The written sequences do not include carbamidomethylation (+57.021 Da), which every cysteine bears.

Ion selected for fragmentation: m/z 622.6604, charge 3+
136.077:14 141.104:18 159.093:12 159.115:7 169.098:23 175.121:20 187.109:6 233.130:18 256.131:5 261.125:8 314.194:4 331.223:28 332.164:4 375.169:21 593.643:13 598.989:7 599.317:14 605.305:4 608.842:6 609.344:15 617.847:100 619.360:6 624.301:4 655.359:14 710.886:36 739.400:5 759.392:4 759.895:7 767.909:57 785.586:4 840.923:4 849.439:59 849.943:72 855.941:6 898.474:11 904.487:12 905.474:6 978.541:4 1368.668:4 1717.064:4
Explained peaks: y10++ 617.847; y13++ isotope 849.943; y13++ 849.439; y12++ 767.909; y11++ 710.886; y2 331.223; b2 169.098; int. PYN 375.169; y1 175.121; a2 141.104; int. PY-CO 233.130; immonium Y 136.077; immonium W 159.093; int. PY 261.125; y12-NH3++ isotope 759.895; y10-H2O++ 608.842; y6 739.400; y12-NH3++ 759.392; y2-NH3 314.194; b3 332.164; y13-NH3++ 840.923
Peptide call: APYNWPVWLGVHDRR
Est. probability: 0.99
Modified residues: none
Calculated monoisotopic mass: 1864.9485 Da
Precursor error: +5.8 ppm
Bond coverage: 7 of 14
From protein: C-type lectin domain family 11 member A (CLEC11A, Q9Y240)
Location: 232-246
Observed mass: 1864.959 Da
Residues the ladder does not order: A1-P2, P6-L9, G10-D13

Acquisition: Sample organism: Homo sapiens. The fragments were produced by HCD.